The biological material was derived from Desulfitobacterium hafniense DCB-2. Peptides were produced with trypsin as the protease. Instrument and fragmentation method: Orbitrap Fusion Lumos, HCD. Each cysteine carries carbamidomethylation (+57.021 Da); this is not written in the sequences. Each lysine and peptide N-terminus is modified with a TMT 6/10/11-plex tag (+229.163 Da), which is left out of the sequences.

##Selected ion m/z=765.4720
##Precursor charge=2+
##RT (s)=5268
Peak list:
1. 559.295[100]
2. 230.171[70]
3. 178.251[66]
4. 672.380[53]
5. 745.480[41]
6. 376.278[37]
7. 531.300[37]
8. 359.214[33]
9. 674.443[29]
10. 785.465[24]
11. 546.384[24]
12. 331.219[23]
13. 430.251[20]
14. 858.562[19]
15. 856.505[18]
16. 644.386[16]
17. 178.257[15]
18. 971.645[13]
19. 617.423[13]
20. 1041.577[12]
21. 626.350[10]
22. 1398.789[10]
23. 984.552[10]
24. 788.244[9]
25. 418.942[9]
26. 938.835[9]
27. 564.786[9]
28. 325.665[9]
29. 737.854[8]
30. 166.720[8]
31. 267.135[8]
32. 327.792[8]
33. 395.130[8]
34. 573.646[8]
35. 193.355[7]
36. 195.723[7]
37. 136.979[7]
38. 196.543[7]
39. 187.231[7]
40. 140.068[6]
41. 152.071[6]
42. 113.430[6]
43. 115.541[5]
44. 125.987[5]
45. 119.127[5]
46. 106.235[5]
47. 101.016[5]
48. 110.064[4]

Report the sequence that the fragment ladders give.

Precursor: m/z 765.4720; charge: 2+; neutral mass: 1528.929 Da.

y series (read from the C-terminus; start 19.018, water plus a proton):
y1 376.278: +357.260 = K(+229.16)
y3 546.384: +170.106 = a gap consistent with A + V, or G + L/I
y4 617.423: +71.039 = A
y5 674.443: +57.020 = G
y6 745.480: +71.037 = A
y7 858.562: +113.082 = L/I
y8 971.645: +113.083 = L/I
MH+ minus the last y ion: 558.29 = a gap of unknown composition

b ladder, starting at 1.007 for a proton, read from the N-terminus:
b1 359.214: +358.207 = E with the terminal +229.16
b2 430.251: +71.037 = A
b3 559.295: +129.044 = E
b4 672.380: +113.085 = L/I
b5 785.465: +113.085 = L/I
b6 856.505: +71.040 = A
b? 984.552: +128.047 = a gap consistent with Q, or A + G
b? 1041.577: +57.025 = G
Remainder from the last b ion to MH+ minus water: 470.35 = a gap consistent with K(+229.16) + L/I

b 1041.577 plus y 376.278 differs from the neutral mass plus two protons by 113.09 = L/I

EAEIIAGAGLK is the matched peptide, and its calculated mass is 1528.923 Da. Caveat: nothing in these steps tells L from I.

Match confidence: very high
Fragment ions:
- 230.171: whole tag
- 331.219: a(1)
- 359.214: b(1)
- 376.278: y(1)
- 430.251: b(2)
- 531.300: a(3)
- 546.384: y(3)
- 559.295: b(3)
- 617.423: y(4)
- 644.386: a(4)
- 672.380: b(4)
- 674.443: y(5)
- 745.480: y(6)
- 785.465: b(5)
- 856.505: b(6)
- 858.562: y(7)
- 971.645: y(8)
- 984.552: b(8)
- 1041.577: b(9)